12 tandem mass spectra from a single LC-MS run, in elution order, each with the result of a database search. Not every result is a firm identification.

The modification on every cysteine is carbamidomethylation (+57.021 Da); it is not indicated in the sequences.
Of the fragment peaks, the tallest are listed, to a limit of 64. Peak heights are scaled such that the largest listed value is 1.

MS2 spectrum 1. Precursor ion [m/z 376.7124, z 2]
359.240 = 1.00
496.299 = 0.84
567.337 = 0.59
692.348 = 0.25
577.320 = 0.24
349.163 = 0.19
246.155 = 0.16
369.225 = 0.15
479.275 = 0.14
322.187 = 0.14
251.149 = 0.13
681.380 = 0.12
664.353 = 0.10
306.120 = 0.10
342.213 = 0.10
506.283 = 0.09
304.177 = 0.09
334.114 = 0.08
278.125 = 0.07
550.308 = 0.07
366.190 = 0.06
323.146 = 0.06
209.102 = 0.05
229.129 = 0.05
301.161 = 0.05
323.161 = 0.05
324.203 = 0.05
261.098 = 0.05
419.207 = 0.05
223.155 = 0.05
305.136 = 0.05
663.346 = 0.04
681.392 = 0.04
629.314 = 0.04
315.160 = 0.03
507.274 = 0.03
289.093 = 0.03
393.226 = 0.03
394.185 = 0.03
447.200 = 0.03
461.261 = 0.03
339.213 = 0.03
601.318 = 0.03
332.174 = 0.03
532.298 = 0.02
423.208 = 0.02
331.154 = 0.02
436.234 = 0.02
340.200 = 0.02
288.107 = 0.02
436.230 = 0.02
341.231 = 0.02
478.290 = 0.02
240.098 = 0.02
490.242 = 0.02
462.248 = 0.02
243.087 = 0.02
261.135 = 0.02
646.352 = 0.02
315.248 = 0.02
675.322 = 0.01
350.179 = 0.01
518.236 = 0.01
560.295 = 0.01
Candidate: ANAHLAR - confident, 99%
Theoretical neutral mass: 751.4089 Da
Bond coverage: 5 of 6
Protein: Alanine dehydrogenase (CCNA_03689, A0A0H3CC84)
Protein's organism: Caulobacter vibrioides
Order not shown by the fragments: A6-R7
Peak identities: int. AH 209.102; int. HL-CO 223.155; a3 229.129; b3-NH3 240.098; y2 246.155; int. HL 251.149; int. AHL 322.187; int. NAH 323.146; y3-H2O 341.231; y3-NH3 342.213; y3 359.240; a4 366.190; int. AHLA 393.226; b4 394.185; int. NAHL 436.230; y4-H2O 478.290; y4-NH3 479.275; b5-NH3 490.242; y4 496.299; y5-NH3 550.308; b6-H2O 560.295; y5 567.337; y6-NH3 664.353; y6 681.380

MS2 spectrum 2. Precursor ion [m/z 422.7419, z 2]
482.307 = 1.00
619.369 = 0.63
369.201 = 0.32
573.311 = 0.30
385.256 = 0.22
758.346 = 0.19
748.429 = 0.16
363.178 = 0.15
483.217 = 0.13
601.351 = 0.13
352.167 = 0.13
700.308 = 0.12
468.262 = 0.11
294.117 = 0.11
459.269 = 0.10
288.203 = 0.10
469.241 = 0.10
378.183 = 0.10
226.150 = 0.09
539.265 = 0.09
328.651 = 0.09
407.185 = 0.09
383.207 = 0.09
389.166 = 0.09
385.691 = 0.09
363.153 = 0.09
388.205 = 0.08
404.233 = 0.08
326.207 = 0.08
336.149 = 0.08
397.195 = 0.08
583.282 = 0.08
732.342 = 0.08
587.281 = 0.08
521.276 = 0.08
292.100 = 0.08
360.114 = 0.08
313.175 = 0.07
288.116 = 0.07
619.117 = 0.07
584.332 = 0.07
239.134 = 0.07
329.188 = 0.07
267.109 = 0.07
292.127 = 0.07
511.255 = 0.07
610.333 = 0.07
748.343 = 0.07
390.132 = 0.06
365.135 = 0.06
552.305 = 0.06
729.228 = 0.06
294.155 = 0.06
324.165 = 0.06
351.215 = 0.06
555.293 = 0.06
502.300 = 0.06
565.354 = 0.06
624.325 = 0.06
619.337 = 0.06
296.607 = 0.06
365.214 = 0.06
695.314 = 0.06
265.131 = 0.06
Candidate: PQHPPLR - confident, 99%
Theoretical neutral mass: 843.4715 Da
Bond coverage: 4 of 6
Protein: Prolyl 4-hydroxylase, alpha subunit (CCNA_02912, A0A0H3CBT9)
Protein's organism: Caulobacter vibrioides
Order not shown by the fragments: P1-Q2, L6-R7
Peak identities: y2 288.203; b3 363.178; y3 385.256; y4 482.307; y5 619.369

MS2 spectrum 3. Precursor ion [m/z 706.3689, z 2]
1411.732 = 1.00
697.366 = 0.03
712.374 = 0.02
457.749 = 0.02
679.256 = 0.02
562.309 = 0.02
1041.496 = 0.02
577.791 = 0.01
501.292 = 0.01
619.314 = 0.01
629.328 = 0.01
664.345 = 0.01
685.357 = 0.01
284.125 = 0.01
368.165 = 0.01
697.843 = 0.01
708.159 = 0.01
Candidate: TRIEEATLAHDR - probable, 90%
Theoretical neutral mass: 1410.7215 Da
Bond coverage: 6 of 11
Protein: MarR-family transcriptional regulator (CCNA_02474, A0A0H3C962)
Protein's organism: Caulobacter vibrioides
Order not shown by the fragments: T1-R2, T7-L8, A9-D11
Peak identities: b8^2 457.749; y10^2 577.791; b11^2 619.314; b5 629.328; prec-H2O^2 697.366; prec-NH3^2 697.843; y6 712.374; y9 1041.496; prec 1411.732

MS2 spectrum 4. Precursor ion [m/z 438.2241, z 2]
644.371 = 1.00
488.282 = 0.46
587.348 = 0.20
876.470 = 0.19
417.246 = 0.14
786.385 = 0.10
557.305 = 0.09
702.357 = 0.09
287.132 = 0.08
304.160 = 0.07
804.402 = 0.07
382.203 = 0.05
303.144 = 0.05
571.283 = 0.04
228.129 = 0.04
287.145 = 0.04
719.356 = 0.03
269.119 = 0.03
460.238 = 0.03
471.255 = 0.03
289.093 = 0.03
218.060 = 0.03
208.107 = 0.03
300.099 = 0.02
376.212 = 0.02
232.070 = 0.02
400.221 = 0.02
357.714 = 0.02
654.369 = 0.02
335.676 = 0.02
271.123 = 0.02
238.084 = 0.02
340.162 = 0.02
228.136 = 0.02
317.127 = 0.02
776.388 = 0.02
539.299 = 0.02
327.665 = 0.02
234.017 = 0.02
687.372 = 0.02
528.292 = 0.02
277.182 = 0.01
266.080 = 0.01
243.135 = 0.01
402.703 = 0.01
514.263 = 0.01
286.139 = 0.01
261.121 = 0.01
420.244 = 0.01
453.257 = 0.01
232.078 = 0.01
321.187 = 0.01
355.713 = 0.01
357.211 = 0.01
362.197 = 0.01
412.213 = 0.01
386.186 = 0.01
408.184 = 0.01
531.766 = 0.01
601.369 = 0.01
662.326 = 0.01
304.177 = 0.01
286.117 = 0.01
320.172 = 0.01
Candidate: ACGVAIER - confident, 99%
Theoretical neutral mass: 874.4331 Da
Bond coverage: 6 of 7
Protein: Metalloprotease MmpA (mmpA, Q9A710)
Protein's organism: Caulobacter vibrioides
Order not shown by the fragments: E7-R8
Peak identities: int. CG 218.060; int. GVA 228.136; b2 232.078; int. IE 243.135; y2-NH3 287.132; b3 289.093; y2 304.160; int. CGV 317.127; y3-NH3 400.221; y7^2 402.703; y3 417.246; y4-NH3 471.255; y4 488.282; y5 587.348; y6 644.371; y7-H2O 786.385; y7 804.402

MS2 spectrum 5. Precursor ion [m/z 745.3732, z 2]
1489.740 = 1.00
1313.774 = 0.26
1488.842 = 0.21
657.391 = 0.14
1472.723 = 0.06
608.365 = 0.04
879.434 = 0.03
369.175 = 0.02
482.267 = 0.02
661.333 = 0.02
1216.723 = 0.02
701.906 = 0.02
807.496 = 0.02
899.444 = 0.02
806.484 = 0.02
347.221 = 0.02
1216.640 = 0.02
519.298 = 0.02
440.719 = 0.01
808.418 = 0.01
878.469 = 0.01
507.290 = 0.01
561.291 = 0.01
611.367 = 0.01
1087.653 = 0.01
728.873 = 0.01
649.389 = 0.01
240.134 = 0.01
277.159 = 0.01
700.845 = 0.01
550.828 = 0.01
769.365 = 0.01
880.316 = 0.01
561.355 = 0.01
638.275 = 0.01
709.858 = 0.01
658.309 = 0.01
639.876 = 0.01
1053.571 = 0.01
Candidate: APAELEASEFNRR - probable, 90%
Theoretical neutral mass: 1488.7321 Da
Bond coverage: 9 of 12
Protein: Methyl-accepting chemotaxis protein (CCNA_00348, A0A0H3C535)
Protein's organism: Caulobacter vibrioides
Order not shown by the fragments: E9-R12
Peak identities: b3 240.134; b4 369.175; b5 482.267; y9^2 561.291; b12^2 658.309; y11^2 661.333; y12-H2O^2 700.845; y12^2 709.858; b8 769.365; y6 808.418; y7 879.434; prec 1489.740

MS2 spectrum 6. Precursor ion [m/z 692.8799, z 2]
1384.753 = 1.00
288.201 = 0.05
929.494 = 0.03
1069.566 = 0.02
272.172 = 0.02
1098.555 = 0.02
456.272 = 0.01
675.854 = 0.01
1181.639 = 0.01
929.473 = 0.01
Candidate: WLRPLMNGEIR - possible, 60%
Peak identities: a2 272.172; y2 288.201; b3 456.272; y8 929.494; y10-NH3 1181.639; prec 1384.753

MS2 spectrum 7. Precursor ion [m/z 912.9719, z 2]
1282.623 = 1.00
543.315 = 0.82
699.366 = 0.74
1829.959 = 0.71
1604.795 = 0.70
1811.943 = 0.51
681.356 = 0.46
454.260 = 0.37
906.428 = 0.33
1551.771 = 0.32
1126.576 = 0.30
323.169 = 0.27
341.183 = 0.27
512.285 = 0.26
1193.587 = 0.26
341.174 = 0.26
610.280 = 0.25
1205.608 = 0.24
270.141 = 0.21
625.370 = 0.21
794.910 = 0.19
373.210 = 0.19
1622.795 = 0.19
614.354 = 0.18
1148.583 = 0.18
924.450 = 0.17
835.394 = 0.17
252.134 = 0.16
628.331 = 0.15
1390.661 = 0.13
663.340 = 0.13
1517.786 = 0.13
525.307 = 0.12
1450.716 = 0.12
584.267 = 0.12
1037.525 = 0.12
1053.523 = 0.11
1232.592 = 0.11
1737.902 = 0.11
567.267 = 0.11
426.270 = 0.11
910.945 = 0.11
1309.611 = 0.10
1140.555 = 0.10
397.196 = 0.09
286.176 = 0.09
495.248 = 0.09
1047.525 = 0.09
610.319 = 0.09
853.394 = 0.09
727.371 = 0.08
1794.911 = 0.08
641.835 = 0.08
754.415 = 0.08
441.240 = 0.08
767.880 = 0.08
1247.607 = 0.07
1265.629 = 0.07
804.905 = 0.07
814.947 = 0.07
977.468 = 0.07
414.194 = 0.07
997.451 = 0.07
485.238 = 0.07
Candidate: TIASPSAAPADASAAPATAIA - confident, 99%
Theoretical neutral mass: 1823.9265 Da
Bond coverage: 11 of 20
Protein: cytochrome-c oxidase (ccoN, A0A0H3C9F7)
Protein's organism: Caulobacter vibrioides
Order not shown by the fragments: T1-A3, P5-A7, P9-A12, P16-A17, I20-A21
Peak identities: b3 286.176; int. APAT 341.183; b4 373.210; y6-H2O 525.307; y6 543.315; b7-H2O 610.319; y7 614.354; b7 628.331; b8-H2O 681.356; b8 699.366; y9-H2O 754.415; b12 1053.523; y13 1126.576; b13 1140.555; b14-H2O 1193.587; b15 1282.623; b17 1450.716; b18 1551.771; b19-H2O 1604.795; b19 1622.795

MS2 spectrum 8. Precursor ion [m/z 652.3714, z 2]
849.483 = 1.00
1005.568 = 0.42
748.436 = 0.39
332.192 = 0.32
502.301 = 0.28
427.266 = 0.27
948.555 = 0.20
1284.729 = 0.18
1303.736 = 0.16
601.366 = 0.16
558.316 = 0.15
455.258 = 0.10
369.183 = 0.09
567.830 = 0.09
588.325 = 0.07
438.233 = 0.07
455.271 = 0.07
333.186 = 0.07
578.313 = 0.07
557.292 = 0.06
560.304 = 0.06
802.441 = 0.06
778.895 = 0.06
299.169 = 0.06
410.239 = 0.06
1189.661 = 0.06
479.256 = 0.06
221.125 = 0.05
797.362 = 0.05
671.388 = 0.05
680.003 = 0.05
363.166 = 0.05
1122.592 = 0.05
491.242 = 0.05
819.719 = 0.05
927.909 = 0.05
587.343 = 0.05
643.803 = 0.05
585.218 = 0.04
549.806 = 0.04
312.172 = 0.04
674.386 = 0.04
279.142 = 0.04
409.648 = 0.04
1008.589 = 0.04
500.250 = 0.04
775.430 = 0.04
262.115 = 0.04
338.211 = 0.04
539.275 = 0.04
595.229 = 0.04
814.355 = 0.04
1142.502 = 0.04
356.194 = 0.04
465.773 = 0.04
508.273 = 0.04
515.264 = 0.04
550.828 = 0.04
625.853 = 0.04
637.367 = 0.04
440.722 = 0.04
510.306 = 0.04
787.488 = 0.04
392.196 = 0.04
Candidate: LGQGVTFVGIGGAK - confident, 99%
Theoretical neutral mass: 1302.7296 Da
Bond coverage: 7 of 13
Protein: Lipid-A-disaccharide synthase (lpxB, A0A0H3C7X4)
Protein's organism: Caulobacter vibrioides
Order not shown by the fragments: L1-Q3, G9-I10, G11-K14
Peak identities: b3 299.169; y4 332.192; b4 356.194; a5 427.266; b5-NH3 438.233; b5 455.258; y10-H2O^2 465.773; y6 502.301; b6-NH3 539.275; y12-H2O^2 558.316; y7 601.366; y8 748.436; b8 802.441; y9 849.483; y10 948.555; y11 1005.568; prec 1303.736

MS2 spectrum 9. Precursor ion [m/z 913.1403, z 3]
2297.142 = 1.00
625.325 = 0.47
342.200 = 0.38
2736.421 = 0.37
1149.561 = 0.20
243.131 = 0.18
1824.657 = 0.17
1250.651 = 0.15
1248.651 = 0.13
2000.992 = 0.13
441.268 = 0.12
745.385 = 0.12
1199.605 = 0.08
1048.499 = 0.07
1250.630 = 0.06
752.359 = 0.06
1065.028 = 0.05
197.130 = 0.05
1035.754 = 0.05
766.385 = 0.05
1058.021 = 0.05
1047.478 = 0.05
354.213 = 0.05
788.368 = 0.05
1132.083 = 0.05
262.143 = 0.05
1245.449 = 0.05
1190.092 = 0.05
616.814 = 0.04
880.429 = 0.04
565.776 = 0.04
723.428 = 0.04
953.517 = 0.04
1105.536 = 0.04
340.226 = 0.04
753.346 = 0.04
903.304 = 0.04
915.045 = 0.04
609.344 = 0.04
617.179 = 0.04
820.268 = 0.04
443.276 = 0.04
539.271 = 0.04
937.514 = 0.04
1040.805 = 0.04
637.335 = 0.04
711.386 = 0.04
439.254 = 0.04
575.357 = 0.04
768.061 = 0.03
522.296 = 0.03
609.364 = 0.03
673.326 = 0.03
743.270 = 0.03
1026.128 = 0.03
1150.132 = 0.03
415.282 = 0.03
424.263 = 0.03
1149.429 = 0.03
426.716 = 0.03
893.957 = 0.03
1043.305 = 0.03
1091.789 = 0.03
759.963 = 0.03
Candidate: ELVVPAQPKDPDAQPAETEFVTISR - probable, 90%
Theoretical neutral mass: 2736.3970 Da
Bond coverage: 7 of 24
Protein: Pseudouridine synthase (CCNA_02059, A0A0H3C9P6)
Protein's organism: Caulobacter vibrioides
Order not shown by the fragments: E1-L2, P5-A6, P8-Q14, P15-F20, V21-R25
Peak identities: int. VP 197.130; b2 243.131; b3 342.200; int. QPK 354.213; b4 441.268; y5 575.357; b6 609.364; y11-NH3^2 616.814; y11^2 625.325; int. PAQPKD 637.335; y19^2 1065.028; y22-NH3^2 1190.092; y18 2000.992; y21 2297.142

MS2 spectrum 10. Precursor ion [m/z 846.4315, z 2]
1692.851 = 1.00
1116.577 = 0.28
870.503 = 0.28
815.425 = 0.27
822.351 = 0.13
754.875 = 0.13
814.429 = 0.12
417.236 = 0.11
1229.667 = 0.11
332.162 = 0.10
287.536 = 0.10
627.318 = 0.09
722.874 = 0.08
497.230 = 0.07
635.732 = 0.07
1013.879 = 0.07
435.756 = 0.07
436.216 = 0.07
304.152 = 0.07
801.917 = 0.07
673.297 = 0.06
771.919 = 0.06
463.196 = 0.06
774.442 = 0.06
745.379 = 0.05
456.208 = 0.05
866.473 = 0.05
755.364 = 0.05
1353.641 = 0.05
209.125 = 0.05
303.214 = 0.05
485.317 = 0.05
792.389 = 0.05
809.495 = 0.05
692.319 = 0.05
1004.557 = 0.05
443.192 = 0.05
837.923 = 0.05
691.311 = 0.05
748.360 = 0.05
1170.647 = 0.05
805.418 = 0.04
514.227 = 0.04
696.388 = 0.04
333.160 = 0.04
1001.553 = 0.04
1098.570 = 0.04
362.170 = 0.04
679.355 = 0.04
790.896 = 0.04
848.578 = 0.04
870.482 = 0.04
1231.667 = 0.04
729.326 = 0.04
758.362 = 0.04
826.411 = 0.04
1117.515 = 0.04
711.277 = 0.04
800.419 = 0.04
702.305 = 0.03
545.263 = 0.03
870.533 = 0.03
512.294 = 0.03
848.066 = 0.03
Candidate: IAM[Oxidation]MLDMPLKDIER - likely, 80%; alternatively IAMM[Oxidation]LDMPLKDIER - unlikely, 5%
The doubt is over which residue is modified.
Protein: DNA-directed RNA polymerase subunit beta' (rpoC, Q9AAU1)
Protein's organism: Caulobacter vibrioides
Peak identities under the best match: b3 332.162; y7^2 435.756; b4 463.196; b6-CH4SO 627.318; b6-H2O 673.297; b6 691.311; int. PLKDIE 696.388; y12-H2O^2 745.379; b7-CH4SO 758.362; prec-CH4SO^2 814.429; b7 822.351; prec-NH3^2 837.923; y7 870.503; y8 1001.553; y9-H2O 1098.570; y9 1116.577; y10 1229.667

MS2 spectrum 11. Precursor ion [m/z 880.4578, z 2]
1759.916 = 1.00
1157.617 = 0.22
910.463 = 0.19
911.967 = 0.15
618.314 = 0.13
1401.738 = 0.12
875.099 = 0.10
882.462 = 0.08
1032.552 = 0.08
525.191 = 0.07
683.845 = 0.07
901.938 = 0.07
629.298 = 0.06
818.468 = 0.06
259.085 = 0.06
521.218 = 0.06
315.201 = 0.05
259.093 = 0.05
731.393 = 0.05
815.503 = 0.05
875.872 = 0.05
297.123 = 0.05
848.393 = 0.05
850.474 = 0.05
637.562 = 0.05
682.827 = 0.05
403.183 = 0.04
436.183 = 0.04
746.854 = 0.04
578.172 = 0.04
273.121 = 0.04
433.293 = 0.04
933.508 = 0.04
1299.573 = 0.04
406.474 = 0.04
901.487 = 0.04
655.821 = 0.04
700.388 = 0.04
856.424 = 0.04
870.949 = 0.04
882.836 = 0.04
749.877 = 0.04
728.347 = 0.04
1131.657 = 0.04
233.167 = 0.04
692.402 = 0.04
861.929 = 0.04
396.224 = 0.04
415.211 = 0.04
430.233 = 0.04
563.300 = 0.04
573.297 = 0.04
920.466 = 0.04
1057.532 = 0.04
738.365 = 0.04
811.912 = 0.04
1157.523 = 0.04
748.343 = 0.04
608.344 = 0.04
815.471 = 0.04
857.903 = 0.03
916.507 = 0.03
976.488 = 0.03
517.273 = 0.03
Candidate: EELQEVVDFLKDPAK - probable, 90%
Theoretical neutral mass: 1758.9040 Da
Bond coverage: 7 of 14
Protein: ATP-dependent zinc metalloprotease FtsH (ftsH, B8H444)
Protein's organism: Caulobacter vibrioides
Order not shown by the fragments: L3-E5, F9-K11, P13-K15
Peak identities: b2 259.093; y3 315.201; y4 430.233; b6 728.347; y7 818.468; y8 933.508; y9 1032.552; y10 1131.657; prec 1759.916

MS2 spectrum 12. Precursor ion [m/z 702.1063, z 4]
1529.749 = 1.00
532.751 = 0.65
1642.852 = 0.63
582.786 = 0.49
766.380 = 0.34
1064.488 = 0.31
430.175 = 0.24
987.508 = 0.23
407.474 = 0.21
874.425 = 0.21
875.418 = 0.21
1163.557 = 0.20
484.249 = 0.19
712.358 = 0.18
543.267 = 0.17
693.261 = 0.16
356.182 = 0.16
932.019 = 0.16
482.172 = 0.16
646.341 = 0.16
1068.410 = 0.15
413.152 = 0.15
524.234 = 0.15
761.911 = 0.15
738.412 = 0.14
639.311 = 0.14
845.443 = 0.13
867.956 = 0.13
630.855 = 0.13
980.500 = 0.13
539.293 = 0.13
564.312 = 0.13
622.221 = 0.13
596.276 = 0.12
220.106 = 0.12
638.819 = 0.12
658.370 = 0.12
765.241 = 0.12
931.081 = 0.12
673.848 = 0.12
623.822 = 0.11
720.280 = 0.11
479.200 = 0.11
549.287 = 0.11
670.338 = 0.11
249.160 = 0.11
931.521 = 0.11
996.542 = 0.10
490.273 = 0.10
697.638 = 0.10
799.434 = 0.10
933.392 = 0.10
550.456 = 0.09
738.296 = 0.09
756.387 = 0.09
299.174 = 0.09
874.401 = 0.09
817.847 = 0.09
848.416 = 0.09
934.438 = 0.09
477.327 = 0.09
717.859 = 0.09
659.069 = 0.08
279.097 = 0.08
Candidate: INVKDDYTDVLPSMNLIYDLGGGHR - probable, 90%
Theoretical neutral mass: 2804.3803 Da
Bond coverage: 7 of 24
Protein: TonB-dependent receptor (CCNA_01830, A0A0H3CAE7)
Protein's organism: Caulobacter vibrioides
Order not shown by the fragments: I1-Y7, T8-D9, P12-L16, D19-R25
Peak identities: y7^2 356.182; int. PSMN 430.175; b9-NH3^2 524.234; b9^2 532.751; b11^2 638.819; y14-H2O^2 756.387; b7 848.416; y8 874.425; y9 987.508; b9 1064.488; b10 1163.557; y14 1529.749; y15 1642.852

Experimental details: Taxonomy: Caulobacter vibrioides NA1000. Recorded for this sample: strain: NA1000; material: whole cells. Digestion of the proteins employed trypsin. Analysis was carried out on timsTOF Pro.